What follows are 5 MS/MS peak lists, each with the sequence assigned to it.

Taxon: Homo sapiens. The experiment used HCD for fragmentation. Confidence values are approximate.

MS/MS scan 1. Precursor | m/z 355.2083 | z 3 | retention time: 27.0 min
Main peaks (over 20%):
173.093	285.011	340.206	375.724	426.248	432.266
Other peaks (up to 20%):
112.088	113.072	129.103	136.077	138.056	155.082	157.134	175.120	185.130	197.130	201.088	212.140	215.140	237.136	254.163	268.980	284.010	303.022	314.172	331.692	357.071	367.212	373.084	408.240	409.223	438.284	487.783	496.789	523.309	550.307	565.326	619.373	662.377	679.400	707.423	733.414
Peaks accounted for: 432.27 y8^2, 173.09 a2, 375.72 y7^2, 340.21 y6^2, 426.25 y4, 496.79 y9^2, 201.09 b2, 662.38 y6-NH3, 331.69 y6-NH3^2, 155.08 int PG, 487.78 y9-H2O^2, 157.13 int LA-CO, 254.16 y2-H2O, 175.12 y1, 367.21 y7-NH3^2, 185.13 int LA, 409.22 y4-NH3, 438.28 int LAPR, 733.41 y7-NH3, 679.40 y6, 112.09 imm(R-NH3), 565.33 y5-NH3, 314.17 b3, 408.24 y4-H2O
Leading candidate: AELAPRPGPR
Confidence: near certain, 99%
Could also be: nothing close
Matched intensity: 82%
Source protein: Coiled-coil domain-containing protein 117 (CCDC117, Q8IWD4)
Residues whose order the peaks leave open: P5-R6, P7-P9

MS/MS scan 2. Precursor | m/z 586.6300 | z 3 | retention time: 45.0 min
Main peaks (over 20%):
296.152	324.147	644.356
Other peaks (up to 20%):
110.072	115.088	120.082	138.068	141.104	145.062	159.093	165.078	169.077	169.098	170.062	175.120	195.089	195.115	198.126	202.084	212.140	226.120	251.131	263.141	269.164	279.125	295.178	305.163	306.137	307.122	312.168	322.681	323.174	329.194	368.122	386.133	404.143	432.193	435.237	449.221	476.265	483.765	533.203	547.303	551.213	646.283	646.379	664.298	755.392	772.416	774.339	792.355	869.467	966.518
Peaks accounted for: 644.36 y6, 483.77 y9^2, 323.17 int QPP, 869.47 y8, 966.52 y9, 329.19 y3, 312.17 y3-NH3, 476.27 y4, 547.30 y5, 551.21 b6, 322.68 y6^2, 120.08 imm(F), 386.13 b5-H2O, 533.20 b6-H2O, 755.39 y7-NH3, 792.36 b8, 404.14 b5, 664.30 b7, 774.34 b8-H2O, 145.06 b2, 646.28 b7-H2O, 175.12 y1, 202.08 b3, 435.24 y8^2, 772.42 y7
Leading candidate: SGGSDFLQPPQPAFPGR
Confidence: near certain, 99%
Could also be: nothing close
Matched intensity: 33%
Source protein: Coiled-coil domain-containing protein 117 (CCDC117, Q8IWD4)
Residues whose order the peaks leave open: S1-G2, S4-D5, P15-G16

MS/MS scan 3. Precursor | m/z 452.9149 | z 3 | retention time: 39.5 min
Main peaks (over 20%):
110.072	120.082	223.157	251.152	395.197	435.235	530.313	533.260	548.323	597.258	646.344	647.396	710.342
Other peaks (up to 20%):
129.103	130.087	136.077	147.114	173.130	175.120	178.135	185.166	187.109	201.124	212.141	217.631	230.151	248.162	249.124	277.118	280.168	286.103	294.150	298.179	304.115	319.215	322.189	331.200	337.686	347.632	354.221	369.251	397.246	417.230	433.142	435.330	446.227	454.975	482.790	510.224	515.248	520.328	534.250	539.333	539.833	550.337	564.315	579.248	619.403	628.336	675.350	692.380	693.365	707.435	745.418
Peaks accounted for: 251.15 b2, 548.32 b5, 597.26 y5, 533.26 y5-CH4SO, 647.40 b6, 646.34 y6-CH4SO, 710.34 y6, 223.16 a2, 435.24 b4, 530.31 b5-H2O, 395.20 y3, 110.07 imm(H), 510.22 y4, 331.20 y3-CH4SO, 129.10 y1-H2O, 294.15 y2, 520.33 a5, 446.23 y4-CH4SO, 230.15 y2-CH4SO, 417.23 b4-H2O, 147.11 y1, 298.18 int LPS, 397.25 int PSLV, 130.09 y1-NH3, 280.17 int LPS-H2O, 286.10 int SDT-H2O, 304.12 int SDT, 579.25 y5-H2O, 173.13 int SL-CO, 745.42 y7-CH4SO, 201.12 int SL
Leading candidate: HLPSLVLSDTM(+15.99)K
Confidence: near certain, 99%
Could also be: nothing close
Matched intensity: 71%
Source protein: Coiled-coil domain-containing protein 117 (CCDC117, Q8IWD4)
Residues whose order the peaks leave open: H1-L2, P3-S4

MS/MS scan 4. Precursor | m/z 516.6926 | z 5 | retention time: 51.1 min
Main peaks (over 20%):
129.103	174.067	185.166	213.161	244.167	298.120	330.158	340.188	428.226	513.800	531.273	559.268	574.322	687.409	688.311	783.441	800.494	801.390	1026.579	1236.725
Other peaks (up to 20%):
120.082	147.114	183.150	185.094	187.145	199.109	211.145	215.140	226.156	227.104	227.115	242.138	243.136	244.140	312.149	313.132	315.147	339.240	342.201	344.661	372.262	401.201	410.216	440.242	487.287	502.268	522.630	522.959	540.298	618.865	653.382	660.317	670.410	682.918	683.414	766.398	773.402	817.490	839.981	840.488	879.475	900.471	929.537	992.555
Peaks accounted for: 688.31 b6, 574.32 y5, 129.10 y1-H2O, 801.39 b7, 687.41 y6, 559.27 b5, 1236.73 y11, 185.17 int LV-CO, 428.23 b4, 513.80 y9^2, 531.27 a5, 1026.58 y9, 800.49 y7, 244.17 y2, 340.19 int LPE, 213.16 int LV, 244.14 b2, 227.12 b2-NH3, 618.87 y11^2, 183.15 int PL-CO, 215.14 int EL-CO, 227.10 int PE, 660.32 a6, 900.47 b8, 840.49 y14^2, 372.26 y3, 683.41 y12^2 M+1, 199.11 int PE-CO, 773.40 a7, 682.92 y12^2, 401.20 b7^2, 344.66 b6^2, 410.22 b4-H2O, 211.15 int PL, 226.16 y2-H2O, 929.54 y8, 243.14 int EL, 522.96 y13^3, 339.24 int KPL, 185.09 int PS, 147.11 y1, 487.29 y4
Leading candidate: SRPSMELVLW(+15.99)KPLPELLSDKPK
Confidence: very likely, 90%
Could also be: nothing close
Matched intensity: 74%
Source protein: Coiled-coil domain-containing protein 117 (CCDC117, Q8IWD4)
Residues whose order the peaks leave open: S1-R2, P3-S4, P12-L13

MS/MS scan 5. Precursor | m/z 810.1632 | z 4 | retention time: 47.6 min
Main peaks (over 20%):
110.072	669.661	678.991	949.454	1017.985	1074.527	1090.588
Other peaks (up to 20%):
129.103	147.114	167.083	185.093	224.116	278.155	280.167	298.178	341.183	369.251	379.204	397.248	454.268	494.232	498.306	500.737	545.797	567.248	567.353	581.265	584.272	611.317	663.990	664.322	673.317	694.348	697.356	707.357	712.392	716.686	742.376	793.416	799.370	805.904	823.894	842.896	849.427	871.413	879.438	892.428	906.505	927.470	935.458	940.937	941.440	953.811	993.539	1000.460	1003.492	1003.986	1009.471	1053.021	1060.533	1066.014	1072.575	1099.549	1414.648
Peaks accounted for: 1090.59 y10, 949.45 b16^2, 678.99 b17^3, 110.07 imm(H), 1017.99 b17^2, 1074.53 b18^2, 545.80 y10^2, 716.69 b18^3, 694.35 y6, 793.42 y7, 498.31 b4, 892.43 b15^2, 581.27 y5, 993.54 y9, 742.38 b6, 1000.46 b8, 906.51 y8, 298.18 int LPS, 871.41 b7, 1009.47 b17-NH3^2, 842.90 b14^2, 397.25 int PSLV, 805.90 parent-NH3^4, 185.09 int PS, 280.17 int LPS-H2O, 1414.65 b12, 1072.58 y10-H2O, 1066.01 b18-NH3^2, 129.10 y1-H2O, 379.20 y3, 147.11 y1, 940.94 b16-NH3^2, 500.74 b8^2, 167.08 int PS-H2O, 953.81 b25^3, 278.16 y2, 494.23 y4
Leading candidate: RIIDEDEEVEADRNVNHLPSLVLSDTMK
Confidence: near certain, 99%
Could also be: nothing close
Matched intensity: 80%
Source protein: Coiled-coil domain-containing protein 117 (CCDC117, Q8IWD4)
Residues whose order the peaks leave open: R1-D4, E5-D6, V9-D12, R13-N14